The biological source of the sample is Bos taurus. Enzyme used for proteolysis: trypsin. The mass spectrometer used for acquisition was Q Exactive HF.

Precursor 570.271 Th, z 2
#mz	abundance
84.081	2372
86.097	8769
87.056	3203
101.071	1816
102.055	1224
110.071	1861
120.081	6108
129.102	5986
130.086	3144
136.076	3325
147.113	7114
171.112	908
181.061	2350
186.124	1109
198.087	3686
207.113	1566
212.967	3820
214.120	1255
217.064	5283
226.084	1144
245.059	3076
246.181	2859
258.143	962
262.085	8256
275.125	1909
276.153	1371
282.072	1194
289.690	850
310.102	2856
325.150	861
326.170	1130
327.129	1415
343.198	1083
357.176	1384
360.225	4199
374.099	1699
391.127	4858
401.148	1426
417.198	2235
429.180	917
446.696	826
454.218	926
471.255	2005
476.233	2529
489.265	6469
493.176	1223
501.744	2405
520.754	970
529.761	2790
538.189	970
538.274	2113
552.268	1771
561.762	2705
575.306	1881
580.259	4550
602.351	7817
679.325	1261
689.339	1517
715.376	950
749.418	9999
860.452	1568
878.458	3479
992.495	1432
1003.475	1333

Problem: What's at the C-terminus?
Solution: Lysine, i.e. K.

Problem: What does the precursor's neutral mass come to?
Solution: It is 1138.527 Da, since (m/z − 1.00728) × 2 gives that value.

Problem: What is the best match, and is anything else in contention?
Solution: {"M(ox)NEFLENVK": "99%"}

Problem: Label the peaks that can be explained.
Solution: 84.081 is immonium K-NH3 | 86.097 is immonium L/I | 87.056 is immonium N | 102.055 is immonium E | 120.081 is immonium F | 129.102 is y1-H2O | 130.086 is y1-NH3 | 147.113 is y1 | 186.124 is internal NV-CO | 198.087 is b2-CH4SO | 214.120 is internal NV | 245.059 is b2-NH3 | 246.181 is y2 | 262.085 is b2 | 327.129 is b3-CH4SO | 343.198 is y3-NH3 | 357.176 is internal LEN | 360.225 is y3 | 374.099 is b3-NH3 | 391.127 is b3 | 471.255 is y4-H2O | 489.265 is y4 | 538.274 is prec-CH4SO^2 | 561.762 is prec-NH3^2 | 602.351 is y5 | 749.418 is y6 | 860.452 is y7-H2O | 878.458 is y7 | 992.495 is y8
Likely also present: HHAAYVNNLNVAEEK [z=3] - 275.125 is b2 | 276.153 is y2 | 417.198 is b4 | 476.233 is y4 | 575.306 is y5 | 580.259 is b5 | 679.325 is b6